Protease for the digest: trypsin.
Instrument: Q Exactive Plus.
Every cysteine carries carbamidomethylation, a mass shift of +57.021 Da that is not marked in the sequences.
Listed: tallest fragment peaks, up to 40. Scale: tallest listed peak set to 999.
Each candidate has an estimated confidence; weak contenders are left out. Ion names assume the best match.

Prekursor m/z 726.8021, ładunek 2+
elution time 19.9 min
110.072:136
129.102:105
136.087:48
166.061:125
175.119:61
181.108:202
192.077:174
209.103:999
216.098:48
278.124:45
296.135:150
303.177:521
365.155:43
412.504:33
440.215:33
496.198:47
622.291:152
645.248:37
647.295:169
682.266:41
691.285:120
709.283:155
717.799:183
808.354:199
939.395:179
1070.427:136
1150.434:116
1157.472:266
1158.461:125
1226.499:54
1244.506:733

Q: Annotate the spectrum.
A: y1 +R 175.119; y2 +Q 303.177; y7 808.354; y8 +M 939.395; y10 +SM 1157.472; y11 +S 1244.506; y12²⁺ +H 691.285; b2 +AH 209.103; b3 +S 296.135; b6 +SMM 645.248; b11 1150.434; y11-H2O 1226.499; b3-H2O 278.124; b4-H2O 365.155; b5-H2O 496.198; a2 181.108; prec-H2O²⁺ 717.799; Imm-H 110.072

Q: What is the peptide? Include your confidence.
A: AHSSMMGDGFEQR, probability 0.99

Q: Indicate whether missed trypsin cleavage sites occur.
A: It has none.

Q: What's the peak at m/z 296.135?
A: The identity of the m/z 296.135 peak is b3: the first 3 residues (AHS), charge 1+.

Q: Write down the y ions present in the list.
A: y1, y2, y7, y8, y10, y11 and y12.